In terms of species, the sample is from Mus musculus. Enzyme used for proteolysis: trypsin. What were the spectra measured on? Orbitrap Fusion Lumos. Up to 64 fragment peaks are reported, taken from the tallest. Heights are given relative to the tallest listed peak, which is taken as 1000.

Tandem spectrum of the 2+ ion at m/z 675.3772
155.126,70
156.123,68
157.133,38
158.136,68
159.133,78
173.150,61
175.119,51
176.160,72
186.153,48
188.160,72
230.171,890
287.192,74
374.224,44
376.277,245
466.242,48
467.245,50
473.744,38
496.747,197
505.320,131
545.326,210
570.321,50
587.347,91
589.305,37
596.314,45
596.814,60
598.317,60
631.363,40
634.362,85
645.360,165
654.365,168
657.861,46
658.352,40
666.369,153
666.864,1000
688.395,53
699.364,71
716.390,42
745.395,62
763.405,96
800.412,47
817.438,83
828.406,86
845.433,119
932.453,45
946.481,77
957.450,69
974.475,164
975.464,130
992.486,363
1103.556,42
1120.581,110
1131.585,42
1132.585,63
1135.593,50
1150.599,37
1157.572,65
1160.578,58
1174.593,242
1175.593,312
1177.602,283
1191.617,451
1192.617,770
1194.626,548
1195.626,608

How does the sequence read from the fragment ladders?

Precursor m/z 675.3772, charge 2+, neutral mass 1348.740 Da.

y series, C-terminal end first, starting from the mass of water plus a proton (19.018):
y1 376.277: +357.259 = K(+229.16)
y2 505.320: +129.043 = E
y3 634.362: +129.042 = E
y4 763.405: +129.043 = E
Taking the last y ion from MH+ leaves 586.34 = a gap, left open

For the b series, read from the N-terminus and start from a proton (1.007):
b1 287.192: +286.185 = G with the terminal +229.16
b2 374.224: +87.032 = S
b4 587.347: +213.123 = possibly G + R, or N + V
b5 716.390: +129.043 = E
b6 845.433: +129.043 = E
b7 974.475: +129.042 = E
Final b -> MH+ less water: 357.26 = K(+229.16)

What the steps support is [TMT6plex]-GS{213.123}EEEK[TMT6plex]; they leave the rest open.

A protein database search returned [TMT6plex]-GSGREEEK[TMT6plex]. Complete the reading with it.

213.123 = GR (calculated 213.123)
Calculated mass 1348.735 Da; observed 1348.740 Da.

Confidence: very high
Fragment annotation: 230.171 = cleaved tag; 287.192 = b1; 374.224 = b2; 376.277 = y1; 505.320 = y2; 570.321 = b4-NH3; 587.347 = b4; 634.362 = y3; 666.369 = precursor-H2O 2+; 666.864 = precursor-NH3 2+; 688.395 = a5; 699.364 = b5-NH3; 716.390 = b5; 745.395 = y4-H2O; 763.405 = y4; 817.438 = a6; 828.406 = b6-NH3; 845.433 = b6; 946.481 = a7; 957.450 = b7-NH3; 974.475 = b7